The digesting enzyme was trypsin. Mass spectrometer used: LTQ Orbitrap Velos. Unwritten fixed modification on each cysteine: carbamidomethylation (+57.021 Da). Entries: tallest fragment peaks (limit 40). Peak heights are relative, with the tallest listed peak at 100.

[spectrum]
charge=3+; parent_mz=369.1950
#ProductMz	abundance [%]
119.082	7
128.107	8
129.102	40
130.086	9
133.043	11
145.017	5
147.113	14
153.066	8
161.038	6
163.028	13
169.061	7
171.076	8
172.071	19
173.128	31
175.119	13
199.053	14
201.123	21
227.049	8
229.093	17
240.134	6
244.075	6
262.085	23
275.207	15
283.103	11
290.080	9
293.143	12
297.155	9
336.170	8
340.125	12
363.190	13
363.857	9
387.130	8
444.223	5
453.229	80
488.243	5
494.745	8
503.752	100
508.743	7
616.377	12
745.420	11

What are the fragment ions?
147.11 is y1; 275.21 is y2; 616.38 is y6; 745.42 is y7; 453.23 is y8++; 503.75 is y9++; 336.17 is y9+++; 201.12 is b2; 129.10 is y1-H2O; 130.09 is y1-NH3; 444.22 is y8-H2O++; 494.75 is y9-H2O++; 173.13 is a2; 363.19 is precursor-H2O+++; 172.07 is internal GN; 229.09 is internal GNG; 244.08 is internal TC-H2O; 262.09 is internal TC; 290.08 is internal CE; 133.04 is immonium C(cam)

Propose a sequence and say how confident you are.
{"VTCEGNGLKK": "99%"}